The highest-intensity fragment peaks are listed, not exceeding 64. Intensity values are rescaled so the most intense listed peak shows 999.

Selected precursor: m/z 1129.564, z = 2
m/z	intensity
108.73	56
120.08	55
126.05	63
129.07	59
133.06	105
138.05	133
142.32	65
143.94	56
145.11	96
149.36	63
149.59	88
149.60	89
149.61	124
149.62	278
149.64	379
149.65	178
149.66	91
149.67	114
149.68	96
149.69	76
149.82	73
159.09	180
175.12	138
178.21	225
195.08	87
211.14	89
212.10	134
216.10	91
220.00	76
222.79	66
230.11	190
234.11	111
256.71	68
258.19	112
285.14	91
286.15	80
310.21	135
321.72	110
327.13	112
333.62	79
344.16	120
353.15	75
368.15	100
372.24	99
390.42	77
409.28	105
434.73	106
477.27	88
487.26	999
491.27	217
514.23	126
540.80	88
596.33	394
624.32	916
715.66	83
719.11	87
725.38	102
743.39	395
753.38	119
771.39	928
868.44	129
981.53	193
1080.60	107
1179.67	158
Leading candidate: (itraq4)-LNDHFPLVVWQTGSGTQTN
Reliability: very high, 99%
Source protein: Fumarate hydratase, mitochondrial (Fh, P97807) | Position in protein: 129-147 | Protein's organism: Mus musculus | Precursor neutral mass: 2257.113 Da
Annotated peaks: 133.06 = y1, 234.11 = y2, 258.19 = b1, 372.24 = b2, 487.26 = b3, 624.32 = b4, 771.39 = b5, 868.44 = b6, 981.53 = b7, 1080.60 = b8, 1179.67 = b9, 216.10 = y2-H2O, 344.16 = y3-H2O, 753.38 = b5-H2O, 596.33 = a4, 743.39 = a5, 211.14 = internal PL, 212.10 = internal QT-H2O, 230.11 = internal QT, 285.14 = internal HF, 286.15 = internal VW, 310.21 = internal PLV, 409.28 = internal PLVV, 120.08 = F immonium, 159.09 = W immonium, 145.11 = tag ion

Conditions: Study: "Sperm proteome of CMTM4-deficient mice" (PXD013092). Species of origin: Mus musculus. Sample details: material: sperm; itraq mix: Cmtm4 knockout and wild type. Protease: trypsin. Data acquired on Q Exactive.